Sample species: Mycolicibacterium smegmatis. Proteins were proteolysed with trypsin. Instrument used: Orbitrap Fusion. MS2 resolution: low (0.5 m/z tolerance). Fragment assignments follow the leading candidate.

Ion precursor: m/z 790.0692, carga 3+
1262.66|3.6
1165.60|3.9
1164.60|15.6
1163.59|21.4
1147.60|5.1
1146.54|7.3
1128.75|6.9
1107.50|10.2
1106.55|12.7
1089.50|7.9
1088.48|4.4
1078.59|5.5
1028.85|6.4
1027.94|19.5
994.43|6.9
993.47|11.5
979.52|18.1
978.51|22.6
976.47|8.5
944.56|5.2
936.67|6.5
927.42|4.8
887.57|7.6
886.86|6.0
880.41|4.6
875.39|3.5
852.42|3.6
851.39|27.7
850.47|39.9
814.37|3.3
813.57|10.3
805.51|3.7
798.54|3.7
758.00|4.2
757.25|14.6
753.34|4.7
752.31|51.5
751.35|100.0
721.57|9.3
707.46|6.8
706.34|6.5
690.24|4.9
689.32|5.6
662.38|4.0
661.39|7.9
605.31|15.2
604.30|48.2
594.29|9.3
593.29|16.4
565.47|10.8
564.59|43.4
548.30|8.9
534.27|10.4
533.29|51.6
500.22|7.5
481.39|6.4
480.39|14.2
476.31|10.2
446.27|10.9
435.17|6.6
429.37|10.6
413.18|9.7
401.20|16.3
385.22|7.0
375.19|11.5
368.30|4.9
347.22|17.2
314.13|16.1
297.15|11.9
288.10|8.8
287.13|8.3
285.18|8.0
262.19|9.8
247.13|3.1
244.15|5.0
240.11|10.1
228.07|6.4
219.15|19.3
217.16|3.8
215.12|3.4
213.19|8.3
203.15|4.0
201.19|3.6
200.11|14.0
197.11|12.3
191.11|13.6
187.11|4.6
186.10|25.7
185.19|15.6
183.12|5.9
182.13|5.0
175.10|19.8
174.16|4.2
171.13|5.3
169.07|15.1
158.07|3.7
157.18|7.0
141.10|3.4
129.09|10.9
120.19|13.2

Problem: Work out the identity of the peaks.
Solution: 175.10 (y(1) +R), 347.22 (y(3) +AT), 174.16 (y(3)^2), 476.31 (y(4) +E), 533.29 (y(5) +G), 604.30 (y(6) +A), 751.35 (y(7) +F), 850.47 (y(8) +V), 978.51 (y(9) +Q), 1163.59 (y(11) +GQ), 219.15 (b(2) +FA), 593.29 (b(5) +FNL), 706.34 (b(6) +I), 993.47 (b(9) +DDG), 157.18 (y(1)-18), 1146.54 (y(11)-17), 689.32 (b(6)-17), 976.47 (b(9)-17), 191.11 (a(2)), 1078.59 (a(10)), 1106.55 (y(10) or b(10)), 534.27 (y(5) isotope), 605.31 (y(6) isotope), 752.31 (y(7) isotope), 851.39 (y(8) isotope), 994.43 (b(9) isotope), 1147.60 (y(11)-17 isotope), 1164.60 (y(11) isotope)

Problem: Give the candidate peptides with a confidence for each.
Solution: FAFNLIDDGLVGQQVFAGEATR [0.99]

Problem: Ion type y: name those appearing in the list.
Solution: y1, y3, y4, y5, y6, y7, y8, y9 and y11.

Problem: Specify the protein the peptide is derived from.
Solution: 1,4-dihydroxy-2-naphthoyl-CoA synthase (menB, A0QRD3), residues 258 to 279.

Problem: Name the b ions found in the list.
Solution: b2, b5, b6 and b9.

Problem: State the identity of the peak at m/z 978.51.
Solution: mz=978.51; ion=y(9); description=the last 9 residues (QVFAGEATR), charge 1+